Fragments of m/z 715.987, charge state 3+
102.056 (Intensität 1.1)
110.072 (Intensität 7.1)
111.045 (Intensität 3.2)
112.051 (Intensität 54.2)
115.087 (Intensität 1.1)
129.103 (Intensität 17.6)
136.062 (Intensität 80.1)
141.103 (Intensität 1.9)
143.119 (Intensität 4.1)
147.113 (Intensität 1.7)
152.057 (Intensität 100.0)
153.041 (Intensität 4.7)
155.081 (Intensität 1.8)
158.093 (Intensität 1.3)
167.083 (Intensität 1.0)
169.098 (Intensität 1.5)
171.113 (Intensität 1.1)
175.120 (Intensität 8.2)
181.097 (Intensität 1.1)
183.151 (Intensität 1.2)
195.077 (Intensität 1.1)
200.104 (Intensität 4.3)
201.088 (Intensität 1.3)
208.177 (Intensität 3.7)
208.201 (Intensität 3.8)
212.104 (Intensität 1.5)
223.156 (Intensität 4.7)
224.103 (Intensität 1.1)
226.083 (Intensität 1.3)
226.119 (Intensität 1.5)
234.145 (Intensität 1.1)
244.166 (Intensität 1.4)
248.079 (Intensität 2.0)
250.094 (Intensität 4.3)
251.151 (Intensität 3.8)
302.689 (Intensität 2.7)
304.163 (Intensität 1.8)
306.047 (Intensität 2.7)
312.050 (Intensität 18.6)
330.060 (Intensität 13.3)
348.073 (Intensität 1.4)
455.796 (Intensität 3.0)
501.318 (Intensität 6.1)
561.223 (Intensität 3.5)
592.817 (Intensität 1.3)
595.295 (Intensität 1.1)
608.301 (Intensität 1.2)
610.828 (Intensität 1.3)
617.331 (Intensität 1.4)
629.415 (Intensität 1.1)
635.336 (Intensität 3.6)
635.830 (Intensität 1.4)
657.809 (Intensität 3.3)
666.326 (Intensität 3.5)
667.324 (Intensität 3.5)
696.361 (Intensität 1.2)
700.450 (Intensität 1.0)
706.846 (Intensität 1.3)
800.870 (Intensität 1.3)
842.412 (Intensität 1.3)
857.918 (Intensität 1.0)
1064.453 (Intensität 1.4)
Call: AVKDES(ph)S(ph)DDEPLAKPTKR (prob. 90%)
Mods: phosphorylation on S6 and phosphorylation on S7; Molecular formula: C83H142N24O38P2; Calculated monoisotopic mass: 2144.9392 Da; Matched intensity: 8%; Bond coverage: 7 of 17; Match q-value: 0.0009; Source protein: DNA topoisomerase I (NCU09118, V5IQ16); Location: 174-191; Order taken from the database: A1-V2, K3-S7, D8-E10, P11-L12, P15-K17
Assignments: immonium E 102.056, b3-H2O++ 141.103, a2+ 143.119, y1-NH3+ 158.093, b2+ 171.113, y1+ 175.120, y8++ 455.796, y4+ 501.318, y5+ 629.415, y11++ 635.336, y6+ 700.450

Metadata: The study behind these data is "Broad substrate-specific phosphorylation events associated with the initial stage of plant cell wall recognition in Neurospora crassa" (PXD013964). Organism: Neurospora crassa. Sample details: strain: FGSC 2489; genotype: wild type; medium: Vogel's salts, pre-grown on 2% sucrose; treatment: D-glucose; dose: 2 mM; time: 2 minute; extract: IMAC phosphopeptide enrichment. The peptides come from proteins digested with trypsin. Recorded on Q Exactive.